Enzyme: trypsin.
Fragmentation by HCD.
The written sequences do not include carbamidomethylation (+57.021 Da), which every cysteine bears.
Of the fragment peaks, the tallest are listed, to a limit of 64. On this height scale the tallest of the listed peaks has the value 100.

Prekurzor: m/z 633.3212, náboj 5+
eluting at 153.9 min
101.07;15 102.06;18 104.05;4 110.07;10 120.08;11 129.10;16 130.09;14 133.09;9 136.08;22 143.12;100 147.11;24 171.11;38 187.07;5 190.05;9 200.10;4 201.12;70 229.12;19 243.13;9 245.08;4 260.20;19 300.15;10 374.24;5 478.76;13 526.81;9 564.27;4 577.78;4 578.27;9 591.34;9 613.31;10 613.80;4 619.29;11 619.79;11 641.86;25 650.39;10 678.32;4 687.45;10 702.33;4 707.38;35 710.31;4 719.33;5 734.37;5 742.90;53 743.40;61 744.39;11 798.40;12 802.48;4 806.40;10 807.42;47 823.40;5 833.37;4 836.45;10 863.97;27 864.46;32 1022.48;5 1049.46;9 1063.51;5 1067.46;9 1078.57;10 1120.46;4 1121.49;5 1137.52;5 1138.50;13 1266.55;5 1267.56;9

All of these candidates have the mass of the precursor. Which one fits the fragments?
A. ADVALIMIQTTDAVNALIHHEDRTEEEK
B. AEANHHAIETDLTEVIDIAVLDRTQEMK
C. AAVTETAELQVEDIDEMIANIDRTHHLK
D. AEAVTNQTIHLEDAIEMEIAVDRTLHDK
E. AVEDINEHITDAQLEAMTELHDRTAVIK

E fits best.

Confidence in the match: 0.99
Interpreted peaks: a2 = 143.12, int. VE-CO = 201.12, y13++ iso1 = 743.40, y13++ = 742.90, y14++ = 807.42, b2 = 171.11, y12++ = 707.38, y15++ iso1 = 864.46, y15++ = 863.97, y11++ = 641.86, y1 = 147.11, int. VE = 229.12, y2 = 260.20, immonium E = 102.06, y1-H2O = 129.10, immonium Q = 101.07, y1-NH3 = 130.09, b11++ iso1 = 619.79, b11++ = 619.29, b3 = 300.15, immonium H = 110.07, y6 = 687.45, y10++ = 591.34, int. LE = 243.13, y9++ = 526.81, int. DA = 187.07, immonium M = 104.05, y7 = 802.48, int. AQ = 200.10, int. ED = 245.08